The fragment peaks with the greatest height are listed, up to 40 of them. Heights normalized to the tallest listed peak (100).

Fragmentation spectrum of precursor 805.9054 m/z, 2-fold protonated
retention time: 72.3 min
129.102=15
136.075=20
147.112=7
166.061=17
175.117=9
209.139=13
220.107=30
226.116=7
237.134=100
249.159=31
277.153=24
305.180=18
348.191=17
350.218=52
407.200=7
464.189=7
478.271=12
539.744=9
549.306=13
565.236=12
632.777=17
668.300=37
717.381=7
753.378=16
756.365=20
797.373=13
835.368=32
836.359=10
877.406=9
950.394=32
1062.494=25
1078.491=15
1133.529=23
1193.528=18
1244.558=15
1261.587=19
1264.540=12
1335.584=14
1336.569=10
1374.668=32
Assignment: VHIQAGQC(+57.02)GNQIGTK (confidence 0.99)
Mods: carbamidomethylation on C8; Calculated mass: 1609.7995 Da; Matched intensity: 52%; Bond coverage: 10 of 14; Order not shown by the fragments: G6-Q7, G9-Q11, G13-T14
Fragment matches: y1-H2O = 129.102, y1 = 147.112, a2 = 209.139, b2 = 237.134, y3 = 305.180, b3 = 350.218, b4 = 478.271, b5 = 549.306, y7 = 717.381, y14 2+ = 756.365, precursor-NH3 2+ = 797.373, y8 = 877.406, y10 = 1062.494, y11 = 1133.529, b11 = 1193.528, y12-NH3 = 1244.558, y12 = 1261.587, y13 = 1374.668
Looks chimeric with: YLAADKDGNVTC(+57.02)ER/2 at m/z 806.37, with y1 = 175.117, b2 = 277.153, b3 = 348.191, y3 = 464.189, y4 = 565.236, y7 = 835.368, y8 = 950.394, y9 = 1078.491, y12 = 1335.584

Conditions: The specimen is from Homo sapiens. Experimental condition: material: glioblastoma cell line cells. Fragmentation was done with HCD.